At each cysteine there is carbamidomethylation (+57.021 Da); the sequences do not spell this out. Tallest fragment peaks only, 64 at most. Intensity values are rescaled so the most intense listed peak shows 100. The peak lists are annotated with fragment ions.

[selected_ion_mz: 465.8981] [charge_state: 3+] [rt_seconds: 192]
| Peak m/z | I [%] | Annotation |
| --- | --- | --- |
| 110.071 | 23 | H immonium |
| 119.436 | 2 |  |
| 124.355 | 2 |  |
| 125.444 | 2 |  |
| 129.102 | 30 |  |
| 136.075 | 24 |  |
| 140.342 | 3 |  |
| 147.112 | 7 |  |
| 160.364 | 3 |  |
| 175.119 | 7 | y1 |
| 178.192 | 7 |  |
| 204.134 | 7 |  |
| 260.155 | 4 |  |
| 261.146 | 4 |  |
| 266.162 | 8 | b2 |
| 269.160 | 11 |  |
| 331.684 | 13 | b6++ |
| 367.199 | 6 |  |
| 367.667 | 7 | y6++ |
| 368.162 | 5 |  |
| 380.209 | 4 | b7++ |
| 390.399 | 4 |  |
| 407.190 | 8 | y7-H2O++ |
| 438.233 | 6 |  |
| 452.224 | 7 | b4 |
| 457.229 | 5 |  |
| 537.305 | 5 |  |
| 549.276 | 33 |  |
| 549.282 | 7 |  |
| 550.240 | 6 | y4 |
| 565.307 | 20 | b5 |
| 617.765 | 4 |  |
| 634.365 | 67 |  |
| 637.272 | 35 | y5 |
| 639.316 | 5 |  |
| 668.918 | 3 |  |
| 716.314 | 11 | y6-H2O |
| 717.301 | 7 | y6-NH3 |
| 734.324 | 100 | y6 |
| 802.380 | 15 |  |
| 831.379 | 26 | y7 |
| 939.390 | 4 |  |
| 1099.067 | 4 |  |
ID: HKGELPPSSCQR (prob. 99%)
Monoisotopic mass: 1394.6725 Da; Intensity explained: 50%; Precursor neutral mass: 1394.672 Da; Order taken from the database: H1-K2, G3-E4, S9-Q11

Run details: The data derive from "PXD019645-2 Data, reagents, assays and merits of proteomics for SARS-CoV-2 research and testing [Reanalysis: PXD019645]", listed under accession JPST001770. The proteins had been digested by trypsin. The measurements were made on Orbitrap Fusion Lumos.